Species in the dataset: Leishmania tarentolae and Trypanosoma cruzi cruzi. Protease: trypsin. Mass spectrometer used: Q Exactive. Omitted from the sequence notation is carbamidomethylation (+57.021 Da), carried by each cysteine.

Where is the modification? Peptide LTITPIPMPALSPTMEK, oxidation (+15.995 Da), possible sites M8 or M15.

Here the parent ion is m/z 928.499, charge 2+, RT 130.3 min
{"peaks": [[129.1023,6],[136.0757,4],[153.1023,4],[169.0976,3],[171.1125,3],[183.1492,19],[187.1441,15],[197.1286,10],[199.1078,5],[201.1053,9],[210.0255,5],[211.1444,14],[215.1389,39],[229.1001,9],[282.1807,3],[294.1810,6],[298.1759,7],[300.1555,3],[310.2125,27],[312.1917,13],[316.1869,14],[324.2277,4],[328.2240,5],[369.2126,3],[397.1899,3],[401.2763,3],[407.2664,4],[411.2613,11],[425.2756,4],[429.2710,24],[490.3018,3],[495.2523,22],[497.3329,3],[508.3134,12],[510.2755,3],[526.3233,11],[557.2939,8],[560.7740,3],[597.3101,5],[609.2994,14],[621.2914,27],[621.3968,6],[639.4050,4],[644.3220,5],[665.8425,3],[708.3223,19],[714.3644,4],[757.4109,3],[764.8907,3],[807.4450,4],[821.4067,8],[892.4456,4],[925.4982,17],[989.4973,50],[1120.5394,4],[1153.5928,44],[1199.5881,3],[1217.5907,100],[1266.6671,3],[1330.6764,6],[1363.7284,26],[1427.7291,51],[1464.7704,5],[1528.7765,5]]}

The modification must be on M15, not on M8, to fit y9++ at 495.2523, y5 at 621.2914 and y9 at 989.4973. LTITPIPMPALSPTM(+15.99)EK, with M15 as the site.

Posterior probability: 99%
Peak assignments: 1217.5907: y11, 1427.7291: y13, 989.4973: y9, 1153.5928: y11-CH4SO, 215.1389: b2, 621.2914: y5, 310.2125: b3-H2O, 1363.7284: y13-CH4SO, 429.2710: b4, 495.2523: y9++, 183.1492: PI-CO internal, 708.3223: y6, 925.4982: y9-CH4SO, 187.1441: a2, 316.1869: TIT internal, 609.2994: y11++, 211.1444: PI internal, 312.1917: ITP internal, 508.3134: b5-H2O, 526.3233: b5, 411.2613: b4-H2O, 197.1286: b2-H2O, 201.1053: PM-CO internal, 229.1001: PM internal, 821.4067: y7, 557.2939: y5-CH4SO, 298.1759: LSP internal, 621.3968: b6-H2O, 129.1023: y1-H2O, 1330.6764: y12, 294.1810: ITP-H2O internal, 644.3220: y6-CH4SO, 597.3101: PMPALS internal, 199.1078: TP internal, 328.2240: b3, 1528.7765: y14, 1464.7704: y14-CH4SO, 1120.5394: y10, 714.3644: y13++, 425.2756: ITPI internal, 639.4050: b6, 892.4456: y8, 169.0976: PA internal, 401.2763: a4, 510.2755: PMPAL internal, 560.7740: y10++, 369.2126: PALS internal, 764.8907: y14++, 1199.5881: y11-H2O, 171.1125: TP-CO internal, 282.1807: PAL internal, 665.8425: y12++, 397.1899: PMPA internal, 757.4109: y7-CH4SO